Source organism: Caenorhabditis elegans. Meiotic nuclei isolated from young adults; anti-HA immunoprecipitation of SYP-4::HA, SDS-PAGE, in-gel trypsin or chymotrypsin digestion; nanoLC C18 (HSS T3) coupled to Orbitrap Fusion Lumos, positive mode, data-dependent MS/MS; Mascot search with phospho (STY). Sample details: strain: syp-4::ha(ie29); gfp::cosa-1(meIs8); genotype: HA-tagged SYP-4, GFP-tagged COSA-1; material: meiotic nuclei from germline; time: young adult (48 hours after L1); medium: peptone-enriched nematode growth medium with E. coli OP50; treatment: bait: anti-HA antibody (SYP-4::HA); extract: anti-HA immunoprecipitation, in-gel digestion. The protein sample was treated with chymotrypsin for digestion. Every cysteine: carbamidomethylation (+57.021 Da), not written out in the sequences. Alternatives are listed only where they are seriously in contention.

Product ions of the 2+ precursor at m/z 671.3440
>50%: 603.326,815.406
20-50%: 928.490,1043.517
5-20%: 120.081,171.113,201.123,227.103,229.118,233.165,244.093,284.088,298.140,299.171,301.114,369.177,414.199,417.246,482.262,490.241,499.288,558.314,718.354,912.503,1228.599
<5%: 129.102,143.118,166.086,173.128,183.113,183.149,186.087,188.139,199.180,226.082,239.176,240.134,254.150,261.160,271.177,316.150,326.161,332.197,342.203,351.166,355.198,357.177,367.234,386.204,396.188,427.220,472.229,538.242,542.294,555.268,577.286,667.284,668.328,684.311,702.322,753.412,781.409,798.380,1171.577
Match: LGQDLPDWREL
Confidence: confident, 99%
Competing matches: none
Modifications: none
Formula: C60H92N16O19
Monoisotopic mass: 1340.6725 Da
Share of listed intensity explained: 71%
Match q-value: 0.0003
Protein: glucuronosyltransferase (ugt-29, H2L0C9)
Residues: 236-246
Protein's organism: Caenorhabditis elegans
Measured neutral mass: 1340.673 Da
Identified fragments: y6 at 815.406 | y4 at 603.326 | y7 at 928.490 | y8 at 1043.517 | int(GQD) at 301.114 | b4 at 414.199 | int(DL) at 229.118 | int(DL-CO) at 201.123 | y10 at 1228.599 | int(QD) at 244.093 | y5 at 718.354 | b2 at 171.113 | y3 at 417.246 | b3 at 299.171 | int(GQ) at 186.087 | a4 at 386.204 | int(PDWR) at 555.268 | y6-NH3 at 798.380 | y9-H2O 2+ at 577.286 | b4-H2O at 396.188 | a2 at 143.118 | y9 at 1171.577 | y5-NH3 2+ at 351.166 | int(PDWRE) at 684.311 | int(QDL) at 357.177 | a3 at 271.177 | int(WRE) at 472.229